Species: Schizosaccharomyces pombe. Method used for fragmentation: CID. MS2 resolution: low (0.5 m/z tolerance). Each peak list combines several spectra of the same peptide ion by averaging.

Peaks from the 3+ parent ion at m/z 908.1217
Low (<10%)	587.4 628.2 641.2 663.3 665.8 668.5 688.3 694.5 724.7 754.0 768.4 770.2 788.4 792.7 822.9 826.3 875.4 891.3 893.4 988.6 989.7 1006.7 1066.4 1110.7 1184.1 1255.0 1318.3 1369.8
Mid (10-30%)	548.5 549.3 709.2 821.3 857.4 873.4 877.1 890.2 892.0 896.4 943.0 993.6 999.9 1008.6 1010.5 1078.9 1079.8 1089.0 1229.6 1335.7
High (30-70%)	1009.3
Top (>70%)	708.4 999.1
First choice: APQGTDALAALGYGTPSSAATLC[Carbamidomethyl]PLYR [0.90]
Formula: C119H188N32O39S
Theoretical neutral mass: 2721.3432 Da
Cleavages seen: 10 of 26
Source protein: Transcriptional activator protein rdp1 (rdp1, O13862)
Taxon: Schizosaccharomyces pombe
Order taken from the database: A1-A7, L8-A10, G14-T15, P16-A19, A20-T21, P24-R27
Peaks accounted for: 548.5 = y4 | 641.2 = b7 | 668.5 = y12^2 | 694.5 = b15^2 | 708.4 = y5 | 821.3 = y6 | 857.4 = y16^2 | 892.0 = b20-18^2 | 896.4 = b10 | 993.6 = y8 | 999.1 = b22-18^2 | 1009.3 = b11 | 1066.4 = b12 | 1184.1 = b25-18^2 | 1229.6 = b13 | 1335.7 = y12